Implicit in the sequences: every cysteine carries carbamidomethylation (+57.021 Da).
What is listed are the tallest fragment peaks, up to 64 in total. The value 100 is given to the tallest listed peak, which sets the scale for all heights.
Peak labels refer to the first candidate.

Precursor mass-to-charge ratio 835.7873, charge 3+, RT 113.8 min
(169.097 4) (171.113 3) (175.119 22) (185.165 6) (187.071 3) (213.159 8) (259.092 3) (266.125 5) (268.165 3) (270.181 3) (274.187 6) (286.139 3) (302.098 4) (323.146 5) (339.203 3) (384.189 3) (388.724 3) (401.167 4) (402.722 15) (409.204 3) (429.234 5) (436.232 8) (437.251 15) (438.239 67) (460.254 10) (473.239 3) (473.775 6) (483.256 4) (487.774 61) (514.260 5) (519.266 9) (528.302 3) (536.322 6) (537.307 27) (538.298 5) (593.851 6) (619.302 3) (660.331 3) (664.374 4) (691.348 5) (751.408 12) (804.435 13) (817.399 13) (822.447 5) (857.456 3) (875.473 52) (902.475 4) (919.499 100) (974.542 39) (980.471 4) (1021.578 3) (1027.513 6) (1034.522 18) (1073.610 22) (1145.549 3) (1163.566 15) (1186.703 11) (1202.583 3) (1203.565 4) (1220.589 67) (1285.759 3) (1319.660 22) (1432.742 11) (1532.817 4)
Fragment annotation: y(1) (175.119), y(2) (274.187), y(3) (437.251), y(4) (536.322), y(5) (664.374), y(6) (751.408), y(7) (822.447), y(8) (919.499), y(8)^2+ (460.254), y(9) (1034.522), y(10) (1163.566), y(11) (1220.589), y(12) (1319.660), y(12)^2+ (660.331), y(13) (1432.742), b(3) (266.125), b(4) (323.146), b(5) (436.232), b(8) (691.348), b(9) (804.435), b(9)^2+ (402.722), b(10) (875.473), b(10)^2+ (438.239), b(11) (974.542), b(11)^2+ (487.774), b(12) (1073.610), b(12)^2+ (537.307), b(13) (1186.703), b(13)^2+ (593.851), b(14) (1285.759), y(8)-17 (902.475), y(10)-18 (1145.549), y(11)-18 (1202.583), y(11)-17 (1203.565), b(6)-18 (519.266), b(10)-18 (857.456), b(10)-18^2+ (429.234), b(12)-18^2+ (528.302), int PA (169.097), int GI (171.113), int VL-28 (185.165), int GE (187.071), int VL (213.159), int PGL (268.165), int AVV (270.181), int VGE (286.139), int GED (302.098), int PGLA (339.203), int PASQ (384.189), int VGED (401.167), int PASQV (483.256)
Peptide call: AGHGITPGLAVVLVGEDPASQVYVR
Certainty: almost certain, 99%
Modifications: none | Error: +0.5 ppm | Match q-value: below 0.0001 | Protein match: Bifunctional protein FolD 1/3 (folD1, Q5LNV2) | Protein's organism: Ruegeria pomeroyi | Order not shown by the fragments: A1-H3, T6-G8

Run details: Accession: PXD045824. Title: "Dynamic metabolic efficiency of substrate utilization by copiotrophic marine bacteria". Species listed for the study: Alteromonas macleodii and Ruegeria pomeroyi DSS-3. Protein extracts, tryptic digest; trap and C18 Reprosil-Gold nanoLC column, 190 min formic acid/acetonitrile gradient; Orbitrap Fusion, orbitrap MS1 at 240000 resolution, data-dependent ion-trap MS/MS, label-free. Recorded for this sample: strain: DSS-3; material: cells; medium: acetate. Proteolysis: trypsin. Acquisition instrument: Orbitrap Fusion.